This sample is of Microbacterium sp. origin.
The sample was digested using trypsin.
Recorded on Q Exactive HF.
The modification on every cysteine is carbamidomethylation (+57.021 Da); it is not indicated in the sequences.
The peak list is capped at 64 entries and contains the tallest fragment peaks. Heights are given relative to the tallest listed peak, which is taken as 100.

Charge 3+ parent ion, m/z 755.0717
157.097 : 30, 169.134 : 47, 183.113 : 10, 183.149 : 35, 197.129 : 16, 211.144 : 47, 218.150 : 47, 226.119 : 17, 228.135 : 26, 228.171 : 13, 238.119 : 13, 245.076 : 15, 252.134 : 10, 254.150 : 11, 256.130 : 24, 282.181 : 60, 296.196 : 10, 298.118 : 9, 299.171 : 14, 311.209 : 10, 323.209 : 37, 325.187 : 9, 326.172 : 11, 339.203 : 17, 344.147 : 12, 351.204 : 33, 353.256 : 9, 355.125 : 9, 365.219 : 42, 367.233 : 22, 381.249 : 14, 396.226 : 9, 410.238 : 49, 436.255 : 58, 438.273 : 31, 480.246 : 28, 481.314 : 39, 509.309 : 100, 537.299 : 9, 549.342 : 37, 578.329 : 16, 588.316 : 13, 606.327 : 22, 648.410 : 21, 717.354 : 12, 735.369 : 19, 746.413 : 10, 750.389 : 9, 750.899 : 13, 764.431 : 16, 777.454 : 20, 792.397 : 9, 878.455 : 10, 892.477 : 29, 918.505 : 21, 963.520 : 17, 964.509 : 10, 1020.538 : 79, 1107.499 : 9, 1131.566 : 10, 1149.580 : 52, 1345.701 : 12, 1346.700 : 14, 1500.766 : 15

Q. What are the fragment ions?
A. y2 (218.15), y3 (365.22), y3++ (183.11), y4 (436.26), y5 (549.34), y6 (648.41), y7 (777.45), y8 (892.48), y9 (963.52), y10 (1020.54), y11 (1149.58), y13 (1345.70), y15++ (750.39), b2 (157.10), b3 (228.14), b4 (325.19), b5 (438.27), b6 (509.31), b9 (764.43), b11 (918.51), y11-H2O (1131.57), y16-NH3++ (792.40), b9-H2O (746.41), a6 (481.31), int PV-CO (169.13), int PL-CO (183.15), int PV (197.13), int PL (211.14), int GAP (226.12), int PGT-H2O (238.12), int DE (245.08), int PGP (252.13), int GPV (254.15), int PGT (256.13), int APL (282.18), int PVE (326.17), int GAPL (339.20), int DEV (344.15), int PGPV (351.20), int PGPVE (480.25), y13 M+1 (1346.70)

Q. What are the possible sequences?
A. VGAPLAPGTPGPVEGADEVIAFAK
Certainty: confident

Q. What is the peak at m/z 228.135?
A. The signal at m/z 228.135 corresponds to b3, namely the first 3 residues (VGA), charge 1+.

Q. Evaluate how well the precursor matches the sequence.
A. That is an error of +1.6 ppm, since the calculated m/z is 755.0705.

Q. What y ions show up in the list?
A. y2, y3, y4, y5, y6, y7, y8, y9, y10, y11, y13 and y15.